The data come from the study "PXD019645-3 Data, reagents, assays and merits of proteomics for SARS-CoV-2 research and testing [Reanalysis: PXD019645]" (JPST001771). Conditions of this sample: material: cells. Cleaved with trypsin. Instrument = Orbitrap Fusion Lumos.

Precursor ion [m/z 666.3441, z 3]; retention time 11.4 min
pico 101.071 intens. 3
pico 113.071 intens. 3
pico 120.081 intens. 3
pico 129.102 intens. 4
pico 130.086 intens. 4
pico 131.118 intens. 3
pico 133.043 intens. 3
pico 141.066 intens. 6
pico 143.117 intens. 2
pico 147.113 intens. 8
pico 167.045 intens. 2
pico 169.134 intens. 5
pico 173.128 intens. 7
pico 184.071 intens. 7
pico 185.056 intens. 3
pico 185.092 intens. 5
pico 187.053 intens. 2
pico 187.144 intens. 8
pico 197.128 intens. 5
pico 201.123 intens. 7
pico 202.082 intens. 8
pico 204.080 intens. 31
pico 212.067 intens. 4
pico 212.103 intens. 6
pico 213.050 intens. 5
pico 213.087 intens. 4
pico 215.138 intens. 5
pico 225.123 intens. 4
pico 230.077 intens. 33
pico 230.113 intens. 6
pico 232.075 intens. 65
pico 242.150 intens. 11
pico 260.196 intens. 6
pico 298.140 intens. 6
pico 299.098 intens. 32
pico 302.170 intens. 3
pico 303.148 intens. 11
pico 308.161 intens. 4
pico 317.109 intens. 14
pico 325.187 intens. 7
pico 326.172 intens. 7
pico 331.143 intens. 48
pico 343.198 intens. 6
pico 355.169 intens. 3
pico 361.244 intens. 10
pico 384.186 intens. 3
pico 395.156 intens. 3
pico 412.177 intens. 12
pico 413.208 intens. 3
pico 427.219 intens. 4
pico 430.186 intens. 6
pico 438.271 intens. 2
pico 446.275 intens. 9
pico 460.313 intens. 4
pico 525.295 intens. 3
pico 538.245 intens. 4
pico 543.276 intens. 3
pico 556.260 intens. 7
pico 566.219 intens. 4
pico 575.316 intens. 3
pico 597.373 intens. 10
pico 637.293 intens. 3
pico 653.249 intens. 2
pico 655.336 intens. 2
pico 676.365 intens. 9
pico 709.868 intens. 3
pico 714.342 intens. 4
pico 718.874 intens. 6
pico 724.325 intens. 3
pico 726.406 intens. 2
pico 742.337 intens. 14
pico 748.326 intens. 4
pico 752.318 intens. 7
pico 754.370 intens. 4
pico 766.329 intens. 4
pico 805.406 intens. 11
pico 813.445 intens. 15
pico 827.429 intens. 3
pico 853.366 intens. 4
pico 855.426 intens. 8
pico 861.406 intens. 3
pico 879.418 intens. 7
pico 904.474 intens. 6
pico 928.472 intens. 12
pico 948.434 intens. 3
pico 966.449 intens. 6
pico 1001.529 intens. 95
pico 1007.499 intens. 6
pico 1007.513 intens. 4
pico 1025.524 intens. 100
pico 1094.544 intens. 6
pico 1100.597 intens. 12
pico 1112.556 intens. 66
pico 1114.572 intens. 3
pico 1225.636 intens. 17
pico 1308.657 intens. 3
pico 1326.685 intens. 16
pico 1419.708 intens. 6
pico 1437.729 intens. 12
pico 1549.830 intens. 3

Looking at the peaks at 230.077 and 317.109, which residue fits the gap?
The residue mass of serine (S) is 87.032, which matches the gap of 87.032.

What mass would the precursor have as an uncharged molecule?
That works out to 1996.010 Da: (m/z − 1.00728) × 3.

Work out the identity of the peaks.
y1 +K (147.113), y2 +L (260.196), y3 +T (361.244), y4 +V (460.313), y5 +H (597.373), y6 +E (726.406), y7 +S (813.445), y8 +D (928.472), y9 +P (1025.524), y10 +S (1112.556), y11 +L (1225.636), y12 +T (1326.685), b2 +ND (230.077), b3 +S (317.109), b5 +LL (543.276), y1-H2O (129.102), y1-NH3 (130.086), y9-H2O (1007.513), y10-H2O (1094.544), y12-NH3++ (655.336), y13-NH3 (1437.729), y13-H2O++ (718.874), y14-H2O (1549.830), b2-H2O (212.067), b2-NH3 (213.050), b3-H2O (299.098), b4-H2O (412.177), b7-H2O (754.370), a2 (202.082), int SL-CO (173.128), int SP (185.092), int TL-CO (187.144), int TL-H2O (197.128), int SL (201.123), int QT-H2O (212.103), int PD (213.087), int TL (215.138), int QT (230.113), int LQ (242.150), int TLS (302.170), int LQT-H2O (325.187), int LQT (343.198), int PDSEH (566.219), imm Q (101.071)

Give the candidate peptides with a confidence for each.
1) NDSLLQTLSPDSEHVTLK | almost certain

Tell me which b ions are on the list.
b2, b3 and b5.

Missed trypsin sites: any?
It has none.

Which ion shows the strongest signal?
Assignment for m/z 1025.524: y9, i.e. the last 9 residues (PDSEHVTLK), charge 1+.

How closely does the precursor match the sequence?
Since the calculated m/z is 666.3444, the error works out to -0.4 ppm.